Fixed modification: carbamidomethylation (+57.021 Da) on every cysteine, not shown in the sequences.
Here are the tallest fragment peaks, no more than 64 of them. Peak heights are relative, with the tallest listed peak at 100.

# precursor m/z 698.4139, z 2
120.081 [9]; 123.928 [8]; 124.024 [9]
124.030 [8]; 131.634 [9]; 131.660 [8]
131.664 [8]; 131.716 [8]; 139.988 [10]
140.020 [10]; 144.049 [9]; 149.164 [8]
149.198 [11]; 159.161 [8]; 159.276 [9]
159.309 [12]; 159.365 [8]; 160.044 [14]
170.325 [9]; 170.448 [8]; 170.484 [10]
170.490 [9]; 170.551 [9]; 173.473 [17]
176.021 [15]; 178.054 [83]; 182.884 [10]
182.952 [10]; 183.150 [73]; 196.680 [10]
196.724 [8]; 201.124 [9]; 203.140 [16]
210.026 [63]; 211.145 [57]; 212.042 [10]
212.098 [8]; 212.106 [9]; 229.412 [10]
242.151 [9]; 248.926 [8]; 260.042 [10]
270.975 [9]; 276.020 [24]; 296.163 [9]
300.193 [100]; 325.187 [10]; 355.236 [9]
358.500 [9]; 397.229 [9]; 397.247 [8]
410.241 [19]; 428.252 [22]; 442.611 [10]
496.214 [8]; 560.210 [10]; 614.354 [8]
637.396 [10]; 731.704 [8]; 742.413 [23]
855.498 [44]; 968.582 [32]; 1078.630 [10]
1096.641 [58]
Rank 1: DKVSLAQLIQPIA
Reliability: 0.99
Modified residues: none | Explained intensity: 33% | Bond coverage: 6 of 12 | Protein: Threonine synthase (KsCSTR_15440, Q1Q1K9) | Protein positions: 178-190 | Measured neutral mass: 1394.813 Da | Specificity: one end was not made by the enzyme
Assignments: y2 at 203.140; y3 at 300.193; y4 at 428.252; b6 at 614.354; b7 at 742.413; b8 at 855.498; b9 at 968.582; b10 at 1096.641; y4-H2O at 410.241; y6-NH3 at 637.396; b3-H2O at 325.187; b10-H2O at 1078.630; QLI internal at 355.236

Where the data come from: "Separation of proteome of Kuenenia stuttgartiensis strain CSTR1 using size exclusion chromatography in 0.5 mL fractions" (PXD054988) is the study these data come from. Species: Candidatus Kuenenia stuttgartensis. Sample conditions: run type: fraction series; strain: CSTR1; material: cell extract; extract: size exclusion fraction F18 (0.5 mL); fraction: F18. Cleaved with trypsin. The fragmentation method was HCD, and the measurements were made on Orbitrap Fusion.